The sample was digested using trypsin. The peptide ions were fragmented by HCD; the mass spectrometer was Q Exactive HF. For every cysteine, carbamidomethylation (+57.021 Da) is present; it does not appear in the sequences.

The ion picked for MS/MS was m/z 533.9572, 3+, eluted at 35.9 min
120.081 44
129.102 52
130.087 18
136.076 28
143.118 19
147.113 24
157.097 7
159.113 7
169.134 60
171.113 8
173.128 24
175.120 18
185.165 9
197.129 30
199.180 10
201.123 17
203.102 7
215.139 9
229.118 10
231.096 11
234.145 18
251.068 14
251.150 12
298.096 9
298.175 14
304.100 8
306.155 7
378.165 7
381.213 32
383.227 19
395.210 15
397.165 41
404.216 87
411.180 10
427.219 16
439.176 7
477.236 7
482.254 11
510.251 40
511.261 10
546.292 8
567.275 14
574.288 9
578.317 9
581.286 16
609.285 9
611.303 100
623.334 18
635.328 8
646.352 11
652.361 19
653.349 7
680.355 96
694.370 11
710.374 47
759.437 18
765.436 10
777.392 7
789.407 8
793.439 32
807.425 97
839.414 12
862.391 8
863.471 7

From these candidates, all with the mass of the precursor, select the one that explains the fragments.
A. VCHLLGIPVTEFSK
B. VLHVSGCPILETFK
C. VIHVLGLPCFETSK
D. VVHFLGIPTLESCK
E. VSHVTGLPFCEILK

A
Counting the matched b and y ions gives 13 for A, 2 for B, 4 for C, 1 for D and 1 for E.

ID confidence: 0.99
Matched peaks: 120.081 [Imm-F]; 129.102 [y_1-18]; 130.087 [y_1-17]; 143.118 [internal LG-28]; 147.113 [y_1]; 169.134 [internal PV-28]; 171.113 [internal LG]; 173.128 [internal VT-28]; 197.129 [internal PV]; 201.123 [internal VT]; 203.102 [internal TE-28]; 231.096 [internal TE]; 234.145 [y_2]; 251.150 [internal HL]; 298.096 [internal CH]; 298.175 [internal PVT]; 306.155 [y_5^2]; 378.165 [internal TEF]; 381.213 [y_3]; 395.210 [y_7-18^2]; 397.165 [b_3]; 404.216 [y_7^2]; 411.180 [internal CHL]; 427.219 [internal PVTE]; 477.236 [internal VTEF]; 482.254 [a_4]; 510.251 [b_4]; 574.288 [internal PVTEF]; 611.303 [y_5]; 623.334 [b_5]; 652.361 [a_6]; 680.355 [b_6]; 710.374 [y_6]; 789.407 [y_7-18]; 793.439 [b_7]; 807.425 [y_7]